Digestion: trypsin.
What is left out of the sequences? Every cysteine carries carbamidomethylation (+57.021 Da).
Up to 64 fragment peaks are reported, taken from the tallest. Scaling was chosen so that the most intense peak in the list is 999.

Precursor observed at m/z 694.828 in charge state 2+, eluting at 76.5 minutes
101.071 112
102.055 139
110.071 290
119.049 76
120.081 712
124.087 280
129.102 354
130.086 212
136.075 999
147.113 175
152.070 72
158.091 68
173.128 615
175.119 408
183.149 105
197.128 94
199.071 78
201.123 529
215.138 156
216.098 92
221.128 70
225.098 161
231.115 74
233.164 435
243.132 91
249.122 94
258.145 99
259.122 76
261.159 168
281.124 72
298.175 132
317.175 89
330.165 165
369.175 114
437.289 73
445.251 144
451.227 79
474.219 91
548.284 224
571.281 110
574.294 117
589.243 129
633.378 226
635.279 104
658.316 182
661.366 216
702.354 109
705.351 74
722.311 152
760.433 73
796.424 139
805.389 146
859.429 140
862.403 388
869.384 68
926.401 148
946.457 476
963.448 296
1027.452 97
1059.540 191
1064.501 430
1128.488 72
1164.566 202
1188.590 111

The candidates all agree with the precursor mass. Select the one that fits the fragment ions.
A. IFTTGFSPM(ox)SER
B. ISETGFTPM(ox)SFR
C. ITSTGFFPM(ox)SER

(A)
Matching b and y ions: 8 for A, 3 for B and 3 for C.

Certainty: 99%
Explained peaks: y1 (175.12), y5 (635.28), y6 (722.31), y7 (869.38), y8 (926.40), y9 (1027.45), y10 (1128.49), b2 (261.16), y1-17 (158.09), y5-64 (571.28), y6-64 (658.32), y8-64 (862.40), y9-64 (963.45), y10-64 (1064.50), a2 (233.16), Imm-E (102.06), Imm-F (120.08)